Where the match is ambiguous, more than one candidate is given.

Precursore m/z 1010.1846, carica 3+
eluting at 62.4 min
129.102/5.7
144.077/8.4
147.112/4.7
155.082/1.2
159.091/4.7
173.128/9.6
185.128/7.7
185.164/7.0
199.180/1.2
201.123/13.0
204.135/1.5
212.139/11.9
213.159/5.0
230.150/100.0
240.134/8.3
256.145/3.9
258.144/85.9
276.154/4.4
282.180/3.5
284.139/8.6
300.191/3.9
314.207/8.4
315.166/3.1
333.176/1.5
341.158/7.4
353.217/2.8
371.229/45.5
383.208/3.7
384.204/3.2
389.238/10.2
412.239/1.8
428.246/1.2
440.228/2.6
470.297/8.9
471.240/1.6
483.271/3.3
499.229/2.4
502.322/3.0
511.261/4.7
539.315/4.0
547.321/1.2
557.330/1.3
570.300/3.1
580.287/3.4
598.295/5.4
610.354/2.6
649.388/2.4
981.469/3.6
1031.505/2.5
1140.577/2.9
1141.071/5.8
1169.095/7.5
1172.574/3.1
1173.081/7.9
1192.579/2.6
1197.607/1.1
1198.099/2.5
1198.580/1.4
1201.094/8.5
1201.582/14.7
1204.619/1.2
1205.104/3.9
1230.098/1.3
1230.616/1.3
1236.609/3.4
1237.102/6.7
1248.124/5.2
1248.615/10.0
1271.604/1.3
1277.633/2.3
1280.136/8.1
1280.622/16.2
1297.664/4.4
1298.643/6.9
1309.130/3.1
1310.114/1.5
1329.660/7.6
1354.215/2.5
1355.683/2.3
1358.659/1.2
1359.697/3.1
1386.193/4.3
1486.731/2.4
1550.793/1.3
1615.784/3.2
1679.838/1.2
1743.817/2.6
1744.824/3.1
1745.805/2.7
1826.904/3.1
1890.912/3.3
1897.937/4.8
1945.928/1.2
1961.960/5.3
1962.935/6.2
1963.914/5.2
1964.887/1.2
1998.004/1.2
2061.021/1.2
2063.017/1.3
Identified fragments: {"129.102": "y1-H2O", "147.112": "y1", "155.082": "internal GP", "159.091": "imm. W", "185.164": "internal IV-CO", "213.159": "internal IV", "230.150": "a2", "240.134": "b2-H2O", "256.145": "internal PW-CO", "258.144": "b2", "276.154": "y2", "282.180": "internal IVS-H2O", "284.139": "internal PW", "300.191": "internal IVS", "315.166": "internal VSAG", "341.158": "internal GPW", "353.217": "b3-H2O", "371.229": "b3", "383.208": "internal PWV", "389.238": "y3", "440.228": "internal GPWV", "470.297": "b4", "502.322": "y4", "539.315": "b5-H2O", "557.330": "b5", "610.354": "b6-H2O", "649.388": "y5", "981.469": "y16^2+", "1140.577": "y19-CH4SO^2+", "1141.071": "y19-CH4SO^2+ isotope", "1172.574": "y19^2+", "1173.081": "y19^2+ isotope", "1192.579": "y20-NH3^2+", "1201.094": "y20^2+", "1236.609": "y21^2+", "1237.102": "y21^2+ isotope", "1248.124": "y22-CH4SO^2+", "1248.615": "y22-CH4SO^2+ isotope", "1271.604": "y22-NH3^2+", "1280.136": "y22^2+", "1329.660": "y23^2+", "1386.193": "y24^2+", "1486.731": "y12", "1550.793": "y13-CH4SO", "1679.838": "y14-CH4SO", "1743.817": "y14", "1744.824": "y14 isotope", "1826.904": "y15-CH4SO", "1890.912": "b17", "1897.937": "y16-CH4SO", "1961.960": "y16", "2061.021": "y17"}
Top hit: [+57.0215]-SIIVSAGPWVAFEQSNFRGEM[+15.9949]FILEK [70%]

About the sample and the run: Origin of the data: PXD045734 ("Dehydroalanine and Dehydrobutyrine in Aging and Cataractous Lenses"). Organism: Homo sapiens. Lens regions homogenized and split into water-soluble, urea-soluble and urea-insoluble fractions; reduced, alkylated, trypsin-digested, STAGE-tip cleaned; nanoLC C18 90-min gradient, Q Exactive Plus, data-dependent HCD MS/MS. Proteins were proteolysed with trypsin. The fragmentation method was HCD.